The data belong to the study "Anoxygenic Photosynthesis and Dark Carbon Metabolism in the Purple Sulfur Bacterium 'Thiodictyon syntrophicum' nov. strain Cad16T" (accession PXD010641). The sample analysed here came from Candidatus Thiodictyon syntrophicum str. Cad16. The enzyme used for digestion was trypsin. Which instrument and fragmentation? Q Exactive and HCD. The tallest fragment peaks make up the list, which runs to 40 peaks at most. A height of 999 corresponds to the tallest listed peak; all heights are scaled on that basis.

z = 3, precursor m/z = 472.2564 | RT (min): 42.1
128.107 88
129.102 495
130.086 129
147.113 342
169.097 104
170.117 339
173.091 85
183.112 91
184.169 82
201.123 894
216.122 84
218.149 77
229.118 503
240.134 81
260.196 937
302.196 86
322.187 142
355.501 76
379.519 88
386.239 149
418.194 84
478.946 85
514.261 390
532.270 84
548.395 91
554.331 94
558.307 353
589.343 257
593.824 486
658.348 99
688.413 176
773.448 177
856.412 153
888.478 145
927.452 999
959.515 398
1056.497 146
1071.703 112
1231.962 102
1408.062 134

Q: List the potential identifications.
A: VEAGVADLREDIK
Confidence: almost certain
Other contenders: n/a

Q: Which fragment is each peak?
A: 129.102 -> y1-H2O; 130.086 -> y1-NH3; 147.113 -> y1; 201.123 -> a2; 229.118 -> b2; 260.196 -> y2; 514.261 -> int(DLRE); 558.307 -> y10^2; 593.824 -> y11^2; 658.348 -> y12^2; 773.448 -> y6; 888.478 -> y7; 959.515 -> y8
Probable second peptide in the scan: LHAPVAVVAPAPAAK (3+, m/z 471.29): 218.149 -> y2; 322.187 -> b3; 386.239 -> y4; 554.331 -> y6; 589.343 -> b6; 688.413 -> b7